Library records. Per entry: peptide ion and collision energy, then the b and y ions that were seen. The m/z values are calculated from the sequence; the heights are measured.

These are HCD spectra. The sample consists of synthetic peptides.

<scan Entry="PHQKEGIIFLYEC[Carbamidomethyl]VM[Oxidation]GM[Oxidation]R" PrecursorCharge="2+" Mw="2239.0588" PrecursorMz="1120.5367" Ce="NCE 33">
<mz_values>175.1190 235.1190 363.1775 491.2725 620.3151 677.3365 790.4206 903.5047 1003.4808 1050.5731 1072.0103 1077.4163 1163.6571 1337.5687 1450.6527</mz_values>
<intensity_values>5 100 34 14 5 4 17 20 4 6 6 6 5 13 5</intensity_values>
<ann>"y(1)" "b(2)" "b(3)" "b(4)" "b(5)" "b(6)" "b(7)" "b(8)" "y(16)(2+)" "b(9)" "y(17)(2+)" "y(8)" "b(10)" "y(10)" "y(11)"</ann>
</scan>

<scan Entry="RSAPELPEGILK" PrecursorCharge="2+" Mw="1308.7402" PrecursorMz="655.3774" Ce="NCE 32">
<mz_values>147.1128 244.1404 260.1969 315.1775 327.6821 373.2809 376.2085 412.2303 430.3024 440.7298 469.2405 498.2922 525.7825 533.8108 541.2729 559.3450 582.3246 654.3569 656.3978 751.4097 769.4818 880.4523 937.4738 995.5771 1050.5579 1066.6143 1153.6464 1163.6418</mz_values>
<intensity_values>75 2 91 8 3 6 7 1 31 11 26 1 7 1 37 3 2 100 33 2 7 27 90 5 83 2 4 36</intensity_values>
<ann>"y(1)" "b(2)" "y(2)" "b(3)" "b(6)(2+)" "y(3)" "b(7)(2+)" "b(4)" "y(4)" "b(8)(2+)" "b(9)(2+)" "y(9)(2+)" "b(10)(2+)" "y(10)(2+)" "b(5)" "y(5)" "b(11)(2+)" "b(6)" "y(6)" "b(7)" "y(7)" "b(8)" "b(9)" "y(9)" "b(10)" "y(10)" "y(11)" "b(11)"</ann>
</scan>

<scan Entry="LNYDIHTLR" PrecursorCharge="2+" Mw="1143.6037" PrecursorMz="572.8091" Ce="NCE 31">
<mz_values>175.1190 228.1343 263.6584 288.2030 320.2005 377.7140 389.2507 391.1976 459.2456 506.2245 516.2671 526.3096 619.3086 639.3937 754.4206 756.3675 857.4152 917.4839 970.4993 1031.5269</mz_values>
<intensity_values>21 76 9 9 14 9 38 6 46 16 46 81 2 67 78 3 2 100 1 33</intensity_values>
<ann>"y(1)" "b(2)" "y(4)(2+)" "y(2)" "y(5)(2+)" "y(6)(2+)" "y(3)" "b(3)" "y(7)(2+)" "b(4)" "y(8)(2+)" "y(4)" "b(5)" "y(5)" "y(6)" "b(6)" "b(7)" "y(7)" "b(8)" "y(8)"</ann>
</scan>

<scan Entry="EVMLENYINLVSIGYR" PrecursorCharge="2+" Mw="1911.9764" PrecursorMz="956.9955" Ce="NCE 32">
<mz_values>175.1190 229.1183 338.1823 360.1588 395.2037 473.2428 508.2878 595.3198 602.2854 694.3882 716.3284 807.4723 879.3917 921.5153 992.4758 1034.5994 1197.6626 1219.6028 1311.7056 1440.7482 1553.8323 1684.8727</mz_values>
<intensity_values>18 92 6 52 58 15 17 94 8 48 5 28 10 100 1 88 43 2 67 59 19 5</intensity_values>
<ann>"y(1)" "b(2)" "y(2)" "b(3)" "y(3)" "b(4)" "y(4)" "y(5)" "b(5)" "y(6)" "b(6)" "y(7)" "b(7)" "y(8)" "b(8)" "y(9)" "y(10)" "b(10)" "y(11)" "y(12)" "y(13)" "y(14)"</ann>
</scan>

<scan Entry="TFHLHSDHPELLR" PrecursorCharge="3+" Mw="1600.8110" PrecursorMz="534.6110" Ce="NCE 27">
<mz_values>175.1190 249.1234 288.2030 314.1949 382.7243 386.1823 401.2871 419.6957 440.2378 483.7538 488.2252 499.2664 530.3297 552.2833 601.2729 608.8253 627.3824 636.3253 657.8149 677.3547 723.3573 750.8890 764.4413 838.3842 879.4683 966.5003 975.4431 1103.5592</mz_values>
<intensity_values>11 15 2 99 22 52 12 6 2 21 30 17 13 100 6 85 92 9 5 88 4 3 17 17 5 12 22 8</intensity_values>
<ann>"y(1)" "b(2)" "y(2)" "y(5)(2+)" "y(6)(2+)" "b(3)" "y(3)" "b(7)(2+)" "y(7)(2+)" "y(8)(2+)" "b(8)(2+)" "b(4)" "y(4)" "y(9)(2+)" "b(10)(2+)" "y(10)(2+)" "y(5)" "b(5)" "b(11)(2+)" "y(11)(2+)" "b(6)" "y(12)(2+)" "y(6)" "b(7)" "y(7)" "y(8)" "b(8)" "y(9)"</ann>
</scan>

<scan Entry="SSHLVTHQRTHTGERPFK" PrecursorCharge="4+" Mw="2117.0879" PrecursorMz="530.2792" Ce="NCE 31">
<mz_values>147.1128 175.0713 312.1302 417.7271 425.2143 524.5939 532.2781 565.3009 602.9956 642.8314 648.6819 658.0014 678.8602 733.3992 847.4477</mz_values>
<intensity_values>34 15 29 25 13 43 31 45 100 12 76 13 37 19 12</intensity_values>
<ann>"y(1)" "b(2)" "b(3)" "y(7)(2+)" "b(4)" "b(14)(3+)" "y(13)(3+)" "y(14)(3+)" "y(15)(3+)" "b(11)(2+)" "y(16)(3+)" "b(17)(3+)" "y(11)(2+)" "y(6)" "y(14)(2+)"</ann>
</scan>

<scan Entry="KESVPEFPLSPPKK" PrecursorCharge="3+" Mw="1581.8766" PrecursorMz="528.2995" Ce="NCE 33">
<mz_values>147.1128 173.0921 235.1603 258.1448 271.1526 275.2078 278.6763 335.2183 335.6740 345.1768 372.2605 383.7447 409.2082 444.2453 457.2789 457.7346 469.3133 514.2766 541.2980 556.3453 557.7926 570.3266 606.3190 619.8608 669.4294 670.3406 766.4822 817.4091 913.5505 1027.5459 1042.5931 1114.5779 1139.6459</mz_values>
<intensity_values>14 1 4 11 6 5 4 1 4 2 20 100 7 49 10 3 97 1 5 76 1 6 1 1 28 76 72 38 4 1 1 1 1</intensity_values>
<ann>"y(1)" "b(3)(2+)" "y(4)(2+)" "b(2)" "b(5)(2+)" "y(2)" "y(5)(2+)" "y(6)(2+)" "b(6)(2+)" "b(3)" "y(3)" "y(7)(2+)" "b(7)(2+)" "b(4)" "y(8)(2+)" "b(8)(2+)" "y(4)" "b(9)(2+)" "b(5)" "y(5)" "b(10)(2+)" "y(10)(2+)" "b(11)(2+)" "y(11)(2+)" "y(6)" "b(6)" "y(7)" "b(7)" "y(8)" "b(9)" "y(9)" "b(10)" "y(10)"</ann>
</scan>

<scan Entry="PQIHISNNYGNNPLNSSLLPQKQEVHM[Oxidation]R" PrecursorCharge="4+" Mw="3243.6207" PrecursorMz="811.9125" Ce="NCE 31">
<mz_values>175.1190 226.1186 322.1544 339.2027 452.7354 459.2133 476.2616 534.2671 558.2817 562.7778 584.7982 589.3456 619.7993 631.6719 641.3403 676.8207 687.3243 697.8823 741.3983 784.9143 790.4206 815.3829 841.9358 882.4266 898.4778 904.4636 943.4778 947.0042 1004.0256 1061.0471 1067.5269 1089.5579 1124.5483 1168.5891 1238.5913 1352.6342</mz_values>
<intensity_values>12 56 8 27 41 7 31 6 7 5 71 32 10 31 11 40 10 6 22 35 20 20 78 6 31 53 10 100 10 7 22 30 18 98 23 29</intensity_values>
<ann>"y(1)" "b(2)" "y(2)" "b(3)" "b(8)(2+)" "y(3)" "b(4)" "b(9)(2+)" "y(4)" "b(10)(2+)" "y(9)(2+)" "b(5)" "b(11)(2+)" "y(16)(3+)" "y(10)(2+)" "b(12)(2+)" "y(5)" "y(11)(2+)" "y(12)(2+)" "y(13)(2+)" "b(7)" "y(6)" "y(14)(2+)" "b(16)(2+)" "y(15)(2+)" "b(8)" "y(7)" "y(16)(2+)" "y(17)(2+)" "y(18)(2+)" "b(9)" "y(19)(2+)" "b(10)" "y(9)" "b(11)" "b(12)"</ann>
</scan>

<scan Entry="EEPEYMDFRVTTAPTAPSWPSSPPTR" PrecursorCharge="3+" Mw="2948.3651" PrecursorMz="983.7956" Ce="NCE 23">
<mz_values>175.1190 259.0925 371.1981 464.2378 470.2722 485.1878 556.2802 591.7988 644.3362 648.2512 690.8489 726.3675 741.3890 749.8296 785.3481 833.8745 884.3984 919.9169 927.4683 968.4433 1014.5003 1028.5342 1086.0476 1111.5531 1151.5679 1182.5902 1233.0995 1283.6378 1297.6208 1380.6907 1397.6042 1451.7278 1569.6890 1838.8265</mz_values>
<intensity_values>4 16 9 8 18 4 52 15 7 4 54 8 100 4 7 3 4 10 12 5 9 8 6 97 8 7 6 8 4 26 4 4 14 4</intensity_values>
<ann>"y(1)" "b(2)" "y(7)(2+)" "y(8)(2+)" "y(4)" "b(4)" "y(10)(2+)" "y(11)(2+)" "y(6)" "b(5)" "y(13)(2+)" "y(14)(2+)" "y(7)" "b(12)(2+)" "b(13)(2+)" "b(14)(2+)" "b(15)(2+)" "b(16)(2+)" "y(8)" "b(17)(2+)" "y(9)" "y(19)(2+)" "y(20)(2+)" "y(10)" "y(21)(2+)" "y(11)" "y(22)(2+)" "y(12)" "y(23)(2+)" "y(13)" "b(11)" "y(14)" "b(13)" "b(16)"</ann>
</scan>

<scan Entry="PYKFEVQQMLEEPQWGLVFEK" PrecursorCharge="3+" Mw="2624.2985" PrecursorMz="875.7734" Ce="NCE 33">
<mz_values>147.1128 261.1234 276.1554 389.2183 423.2238 446.7318 510.7611 522.2922 536.2867 552.2979 576.2813 635.3763 665.3293 692.3978 764.3978 803.4027 810.3923 878.4771 892.4564 1006.5356 1020.5149 1103.5884 1151.5554 1232.6310 1361.6736</mz_values>
<intensity_values>22 12 15 20 48 8 13 30 11 39 8 10 21 49 26 9 10 45 30 16 13 100 16 17 18</intensity_values>
<ann>"y(1)" "b(2)" "y(2)" "b(3)" "y(3)" "b(7)(2+)" "b(8)(2+)" "y(4)" "b(4)" "y(9)(2+)" "b(9)(2+)" "y(5)" "b(5)" "y(6)" "b(6)" "y(13)(2+)" "b(13)(2+)" "y(7)" "b(7)" "y(8)" "b(8)" "y(9)" "b(9)" "y(10)" "y(11)"</ann>
</scan>

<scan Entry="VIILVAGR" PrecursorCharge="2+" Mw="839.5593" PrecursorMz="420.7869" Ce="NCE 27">
<mz_values>175.1190 201.6266 213.1598 232.1404 258.1686 303.1775 314.7107 326.2438 402.2459 439.3279 515.3300 628.4141 741.4981</mz_values>
<intensity_values>3 1 40 2 1 10 2 12 36 2 49 100 5</intensity_values>
<ann>"y(1)" "y(4)(2+)" "b(2)" "y(2)" "y(5)(2+)" "y(3)" "y(6)(2+)" "b(3)" "y(4)" "b(4)" "y(5)" "y(6)" "y(7)"</ann>
</scan>

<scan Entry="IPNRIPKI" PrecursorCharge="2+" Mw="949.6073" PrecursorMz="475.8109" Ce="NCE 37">
<mz_values>132.1019 211.1441 241.1477 260.1969 357.2496 410.2636 419.2689 481.2881 594.3722 740.4777 819.5200 837.5305</mz_values>
<intensity_values>35 23 15 19 19 7 46 65 14 35 12 100</intensity_values>
<ann>"y(1)" "b(2)" "b(4)(2+)" "y(2)" "y(3)" "b(7)(2+)" "y(7)(2+)" "b(4)" "b(5)" "y(6)" "b(7)" "y(7)"</ann>
</scan>

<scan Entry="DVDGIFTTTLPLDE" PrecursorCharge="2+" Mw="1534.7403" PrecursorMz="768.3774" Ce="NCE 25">
<mz_values>148.0604 215.1026 263.0874 330.1296 376.1714 387.1510 473.2242 500.2351 586.3083 647.3035 687.3560 748.3512 788.4036 849.3989 889.4513 950.4465 1036.5198 1063.5306 1160.5834 1273.6675</mz_values>
<intensity_values>7 5 22 2 2 11 100 10 9 4 2 6 4 2 4 3 6 5 1 1</intensity_values>
<ann>"y(1)" "b(2)" "y(2)" "b(3)" "y(3)" "b(4)" "y(4)" "b(5)" "y(5)" "b(6)" "y(6)" "b(7)" "y(7)" "b(8)" "y(8)" "b(9)" "y(9)" "b(10)" "b(11)" "b(12)"</ann>
</scan>